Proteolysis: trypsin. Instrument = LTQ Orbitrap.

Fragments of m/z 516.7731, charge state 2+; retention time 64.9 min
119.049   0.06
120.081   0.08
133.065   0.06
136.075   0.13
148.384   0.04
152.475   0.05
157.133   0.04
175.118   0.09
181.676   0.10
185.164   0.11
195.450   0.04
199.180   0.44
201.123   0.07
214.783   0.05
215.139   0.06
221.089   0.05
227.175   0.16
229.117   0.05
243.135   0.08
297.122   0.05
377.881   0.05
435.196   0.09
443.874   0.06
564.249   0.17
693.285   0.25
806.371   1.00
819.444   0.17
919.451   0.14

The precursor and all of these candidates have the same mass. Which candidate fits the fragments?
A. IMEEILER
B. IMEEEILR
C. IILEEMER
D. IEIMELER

C
The counts of b and y ions that match are 2 for A, 2 for B, 7 for C and 3 for D.

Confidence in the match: firm
Fragment annotation: y1 175.118; y3 435.196; y4 564.249; y5 693.285; y6 806.371; y7 919.451; b2 227.175; a2 199.180; internal LE-CO 215.139; internal LE 243.135